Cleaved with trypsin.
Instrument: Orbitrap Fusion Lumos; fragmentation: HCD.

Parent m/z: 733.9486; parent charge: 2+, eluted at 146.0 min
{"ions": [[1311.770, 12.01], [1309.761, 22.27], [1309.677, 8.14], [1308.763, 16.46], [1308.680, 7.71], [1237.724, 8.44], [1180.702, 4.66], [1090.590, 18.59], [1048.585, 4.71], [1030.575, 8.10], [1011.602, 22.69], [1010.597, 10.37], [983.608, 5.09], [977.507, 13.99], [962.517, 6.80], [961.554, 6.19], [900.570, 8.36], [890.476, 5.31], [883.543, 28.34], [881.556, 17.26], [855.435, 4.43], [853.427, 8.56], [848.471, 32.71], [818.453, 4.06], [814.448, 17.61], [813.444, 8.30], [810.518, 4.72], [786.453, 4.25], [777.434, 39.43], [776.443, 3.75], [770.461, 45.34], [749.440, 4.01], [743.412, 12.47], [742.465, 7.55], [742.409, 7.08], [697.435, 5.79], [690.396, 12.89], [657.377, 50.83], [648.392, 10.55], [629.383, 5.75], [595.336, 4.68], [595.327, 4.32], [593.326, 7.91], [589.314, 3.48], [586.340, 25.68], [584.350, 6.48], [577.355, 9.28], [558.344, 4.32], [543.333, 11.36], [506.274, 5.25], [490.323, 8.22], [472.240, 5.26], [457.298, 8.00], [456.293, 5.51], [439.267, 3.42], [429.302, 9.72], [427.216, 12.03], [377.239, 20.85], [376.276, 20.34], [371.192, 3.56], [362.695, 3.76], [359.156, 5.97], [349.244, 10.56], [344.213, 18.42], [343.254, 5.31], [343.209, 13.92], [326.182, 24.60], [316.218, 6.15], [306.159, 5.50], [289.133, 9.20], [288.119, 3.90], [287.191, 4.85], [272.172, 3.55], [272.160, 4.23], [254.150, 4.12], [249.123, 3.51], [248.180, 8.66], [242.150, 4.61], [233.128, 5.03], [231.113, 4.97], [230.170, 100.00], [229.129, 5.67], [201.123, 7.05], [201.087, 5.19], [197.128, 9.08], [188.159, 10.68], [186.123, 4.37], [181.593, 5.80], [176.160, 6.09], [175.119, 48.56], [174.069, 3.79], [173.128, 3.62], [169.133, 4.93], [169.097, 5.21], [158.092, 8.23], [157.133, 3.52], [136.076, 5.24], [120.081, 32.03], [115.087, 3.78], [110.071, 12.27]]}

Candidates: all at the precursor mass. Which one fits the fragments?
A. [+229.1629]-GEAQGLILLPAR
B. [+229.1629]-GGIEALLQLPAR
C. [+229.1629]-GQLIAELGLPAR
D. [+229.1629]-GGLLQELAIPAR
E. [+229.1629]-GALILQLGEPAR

Option B. b and y ions with a match: 6 for A, 17 for B, 6 for C, 9 for D and 4 for E.

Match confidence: confident, 99%
Fragment annotation: 175.119: y1 +R; 343.209: y3 +PA; 456.293: y4 +L; 584.350: y5 +Q; 697.435: y6 +L; 810.518: y7 +L; 881.556: y8 +A; 1010.597: y9 +E; 1180.702: y11 +GI; 287.191: b1 +[+229.1629]-G; 344.213: b2 +G; 457.298: b3 +I; 586.340: b4 +E; 657.377: b5 +A; 770.461: b6 +L; 883.543: b7 +L; 1011.602: b8 +Q; 158.092: y1-NH3; 229.129: y2-NH3; 326.182: y3-NH3; 439.267: y4-NH3; 316.218: a2; 429.302: a3; 558.344: a4; 629.383: a5; 742.465: a6; 983.608: a8; 371.192: int(GIEA); 230.170: intact tag
Probably co-isolated: [+229.1629]-FLSAEAISIMR, 2+, precursor 733.92. Ions: 306.159: y2; 490.323: b2; 506.274: y4; 577.355: b3; 648.392: b4; 690.396: y6; 777.434: b5; 848.471: b6; 890.476: y8; 961.554: b7; 977.507: y9; 1048.585: b8; 1090.590: y10